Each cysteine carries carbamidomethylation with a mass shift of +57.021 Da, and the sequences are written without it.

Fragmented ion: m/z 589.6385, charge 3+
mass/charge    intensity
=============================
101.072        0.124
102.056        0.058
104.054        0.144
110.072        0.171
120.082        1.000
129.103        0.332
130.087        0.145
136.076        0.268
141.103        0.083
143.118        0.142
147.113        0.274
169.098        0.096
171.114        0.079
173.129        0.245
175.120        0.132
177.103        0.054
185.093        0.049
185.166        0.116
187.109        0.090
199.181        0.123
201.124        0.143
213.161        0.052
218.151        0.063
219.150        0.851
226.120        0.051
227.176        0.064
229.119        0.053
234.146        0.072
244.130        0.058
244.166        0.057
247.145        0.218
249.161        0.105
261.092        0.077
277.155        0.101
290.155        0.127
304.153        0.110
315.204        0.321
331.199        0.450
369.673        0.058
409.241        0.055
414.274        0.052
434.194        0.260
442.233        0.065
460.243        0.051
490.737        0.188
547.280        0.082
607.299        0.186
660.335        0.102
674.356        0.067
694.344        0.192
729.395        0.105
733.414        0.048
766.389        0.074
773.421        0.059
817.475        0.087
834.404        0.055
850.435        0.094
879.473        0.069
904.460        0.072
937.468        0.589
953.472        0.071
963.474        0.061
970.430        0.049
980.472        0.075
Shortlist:
#1 ERPSHMELIMEVPAK - 0.98
PTMs: none
Chemical formula: C76H127N21O23S2
Calculated monoisotopic mass: 1765.8855 Da
Explained intensity: 29%
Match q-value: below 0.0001
Organism: Candida albicans
Measured neutral mass: 1765.894 Da
Assignments:
a1 102.056
imm(M) 104.054
imm(H) 110.072
y1-H2O 129.103
y1-NH3 130.087
y1 147.113
y2-NH3 201.124
y2 218.151
b5²⁺ 304.153
y3 315.204
b6²⁺ 369.673
y4 414.274
b7²⁺ 434.194
b8²⁺ 490.737
b9²⁺ 547.280
b5 607.299
y6 674.356
b8 980.472

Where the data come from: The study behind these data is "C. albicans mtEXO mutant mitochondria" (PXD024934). Sample from Candida albicans. Sample details: material: isolated mitochondria; extract: FASP trypsin digest. The sample was digested using trypsin. Tandem mass spectra were obtained on LTQ Orbitrap Elite by means of HCD fragmentation.